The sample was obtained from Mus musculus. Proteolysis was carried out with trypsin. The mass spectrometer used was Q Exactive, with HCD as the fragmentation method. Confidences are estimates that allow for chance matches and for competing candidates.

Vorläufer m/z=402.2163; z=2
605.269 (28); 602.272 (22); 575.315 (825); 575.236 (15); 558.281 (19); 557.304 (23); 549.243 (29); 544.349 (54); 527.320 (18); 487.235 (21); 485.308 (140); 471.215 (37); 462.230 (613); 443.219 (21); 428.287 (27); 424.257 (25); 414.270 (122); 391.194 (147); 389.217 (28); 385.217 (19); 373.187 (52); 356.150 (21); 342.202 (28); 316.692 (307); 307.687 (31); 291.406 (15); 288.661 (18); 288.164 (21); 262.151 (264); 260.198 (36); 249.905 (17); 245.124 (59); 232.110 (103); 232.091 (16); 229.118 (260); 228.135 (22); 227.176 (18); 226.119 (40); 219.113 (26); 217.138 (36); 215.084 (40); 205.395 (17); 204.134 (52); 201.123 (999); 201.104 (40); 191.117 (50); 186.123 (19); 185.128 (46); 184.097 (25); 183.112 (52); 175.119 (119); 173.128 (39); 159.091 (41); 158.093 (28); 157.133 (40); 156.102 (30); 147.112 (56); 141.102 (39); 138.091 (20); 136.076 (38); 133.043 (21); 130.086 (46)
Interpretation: DLLAESR (prob. 0.98)
Modified residues: none
Molecular formula: C33H58N10O13
Theoretical neutral mass: 802.4185 Da
Error: -0.5 ppm
Matched intensity: 65%
From protein: Semaphorin-3D (Sema3d, Q8BH34)
Residues: 704-710
Neutral mass: 802.418 Da
Ions assigned: 157.13 -> LA-CO internal; 158.09 -> y1-NH3; 175.12 -> y1; 185.13 -> LA internal; 201.12 -> a2; 227.18 -> LL internal; 229.12 -> b2; 245.12 -> y2-NH3; 262.15 -> y2; 288.16 -> y5++; 342.20 -> b3; 373.19 -> y3-H2O; 391.19 -> y3; 462.23 -> y4; 557.30 -> y5-H2O; 575.32 -> y5